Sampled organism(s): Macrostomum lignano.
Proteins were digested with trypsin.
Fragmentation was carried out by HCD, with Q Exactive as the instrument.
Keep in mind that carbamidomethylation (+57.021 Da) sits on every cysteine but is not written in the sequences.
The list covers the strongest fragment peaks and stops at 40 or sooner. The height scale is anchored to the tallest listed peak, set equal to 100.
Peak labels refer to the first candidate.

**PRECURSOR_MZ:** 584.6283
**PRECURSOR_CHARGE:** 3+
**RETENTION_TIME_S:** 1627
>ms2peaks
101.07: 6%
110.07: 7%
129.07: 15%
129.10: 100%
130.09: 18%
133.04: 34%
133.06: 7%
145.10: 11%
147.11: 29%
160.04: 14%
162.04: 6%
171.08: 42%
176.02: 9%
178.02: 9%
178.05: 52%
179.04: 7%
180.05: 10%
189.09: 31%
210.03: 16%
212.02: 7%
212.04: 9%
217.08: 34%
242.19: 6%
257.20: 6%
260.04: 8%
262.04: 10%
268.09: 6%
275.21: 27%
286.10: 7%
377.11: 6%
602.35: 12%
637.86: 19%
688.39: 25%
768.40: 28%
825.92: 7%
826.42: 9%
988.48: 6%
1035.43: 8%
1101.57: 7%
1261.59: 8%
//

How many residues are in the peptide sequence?
Residues: 15.

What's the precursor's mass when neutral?
Mass (neutral) 1750.863 Da, computed as (m/z − 1.00728) × 3.

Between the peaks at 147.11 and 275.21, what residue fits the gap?
Taking the difference yields 128.10, in agreement with lysine (K), residue mass 128.09.

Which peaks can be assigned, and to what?
y1 +K: 147.11
y2 +K: 275.21
y10++: 602.35
y11++ +A: 637.86
y12++ +T: 688.39
y13++ +C: 768.40
y14++ +D: 825.92
b2 +TD: 217.08
b3 +C: 377.11
b9: 1035.43
y1-H2O: 129.10
y1-NH3: 130.09
y2-H2O: 257.20
a2: 189.09
C(cam) immonium: 133.04
y14++ isotope: 826.42

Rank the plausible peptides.
TDCTASGWRTDIIKK
Assignment confidence: firm
Close rivals: none

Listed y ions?
y1, y2, y10, y11, y12, y13 and y14.